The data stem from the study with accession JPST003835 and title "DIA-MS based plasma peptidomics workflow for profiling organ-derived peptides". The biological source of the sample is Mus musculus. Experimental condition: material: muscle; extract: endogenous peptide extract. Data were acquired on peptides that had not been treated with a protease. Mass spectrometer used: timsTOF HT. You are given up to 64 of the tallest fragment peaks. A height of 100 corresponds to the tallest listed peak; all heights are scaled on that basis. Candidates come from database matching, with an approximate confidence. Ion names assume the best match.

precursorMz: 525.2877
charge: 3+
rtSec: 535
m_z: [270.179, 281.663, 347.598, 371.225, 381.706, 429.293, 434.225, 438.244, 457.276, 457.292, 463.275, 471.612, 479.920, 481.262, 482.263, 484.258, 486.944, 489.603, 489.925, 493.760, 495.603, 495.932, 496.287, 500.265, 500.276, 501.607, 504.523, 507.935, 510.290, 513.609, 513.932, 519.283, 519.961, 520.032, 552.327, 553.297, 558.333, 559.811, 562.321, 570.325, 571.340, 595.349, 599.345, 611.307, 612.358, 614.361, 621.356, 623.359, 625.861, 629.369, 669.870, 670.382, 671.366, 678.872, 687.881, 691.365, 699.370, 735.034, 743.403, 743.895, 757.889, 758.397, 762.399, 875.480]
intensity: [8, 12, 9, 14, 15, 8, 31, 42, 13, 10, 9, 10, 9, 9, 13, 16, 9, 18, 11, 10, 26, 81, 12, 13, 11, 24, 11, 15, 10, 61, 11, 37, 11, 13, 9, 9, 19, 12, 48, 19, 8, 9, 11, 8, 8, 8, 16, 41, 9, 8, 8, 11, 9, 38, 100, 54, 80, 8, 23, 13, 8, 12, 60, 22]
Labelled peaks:
281.663: y5^2
381.706: y7^2
434.225: y4
438.244: y8^2
457.276: int AEKK
493.760: y9-H2O^2
500.276: int EKLE
501.607: y13^3
519.283: precursor-H2O^3
553.297: b5-NH3
562.321: y5
570.325: b5
614.361: y11-H2O^2
623.359: y11^2
625.861: b11-H2O^2
670.382: b12^2
678.872: y12-H2O^2
687.881: y12^2
691.365: y6
699.370: b6
743.403: y13-NH3^2
762.399: y7
875.480: y8
Peptide call: AQEKLELAEKKATD
Est. probability: 0.99
Not ruled out: none
Formula: C67H116N18O25
Monoisotopic mass: 1572.8359 Da
Mass error: +3.4 ppm
Explained intensity: 55%
Protein's organism: Mus musculus
Precursor neutral mass: 1572.841 Da
Order not fixed by the main ion series: K4-L5, K11-A12, T13-D14